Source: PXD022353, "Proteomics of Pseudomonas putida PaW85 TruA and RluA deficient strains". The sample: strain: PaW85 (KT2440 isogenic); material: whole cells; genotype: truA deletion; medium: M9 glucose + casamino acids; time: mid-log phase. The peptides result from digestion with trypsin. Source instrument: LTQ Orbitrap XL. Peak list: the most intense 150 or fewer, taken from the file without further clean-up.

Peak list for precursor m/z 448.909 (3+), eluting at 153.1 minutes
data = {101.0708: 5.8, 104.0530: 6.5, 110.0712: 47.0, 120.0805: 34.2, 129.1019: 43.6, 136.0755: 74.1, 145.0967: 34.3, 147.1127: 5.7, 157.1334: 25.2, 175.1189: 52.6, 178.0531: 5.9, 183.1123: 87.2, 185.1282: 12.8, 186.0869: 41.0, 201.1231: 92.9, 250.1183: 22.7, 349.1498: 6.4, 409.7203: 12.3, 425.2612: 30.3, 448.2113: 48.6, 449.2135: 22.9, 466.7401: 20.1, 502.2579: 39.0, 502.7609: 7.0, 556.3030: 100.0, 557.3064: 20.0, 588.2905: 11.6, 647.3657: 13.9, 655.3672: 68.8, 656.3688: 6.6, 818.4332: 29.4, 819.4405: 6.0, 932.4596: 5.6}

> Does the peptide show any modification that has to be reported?
No, none.

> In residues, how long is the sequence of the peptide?
The peptide has 11 residues.

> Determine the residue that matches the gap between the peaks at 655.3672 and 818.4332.
A difference of 163.0660 is observed; it matches tyrosine (Y), residue mass 163.0633.

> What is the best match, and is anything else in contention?
1. EVIANYVMHLR, very strong

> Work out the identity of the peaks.
104.0530 imm M | 110.0712 imm H | 136.0755 imm Y | 157.1334 int. IA-CO | 175.1189 y1 | 185.1282 int. IA | 186.0869 int. AN | 201.1231 a2 | 349.1498 int. ANY | 409.7203 y6^2+ | 425.2612 y3 | 466.7401 y7^2+ | 502.2579 y8^2+ | 502.7609 y8^2+ M+1 | 556.3030 y4 | 557.3064 y4 M+1 | 655.3672 y5 | 656.3688 y5 M+1 | 818.4332 y6 | 819.4405 y6 M+1 | 932.4596 y7

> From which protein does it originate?
diguanylate cyclase (PP_0369, Q88QW5), residues 338 to 348.

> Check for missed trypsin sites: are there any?
No, none.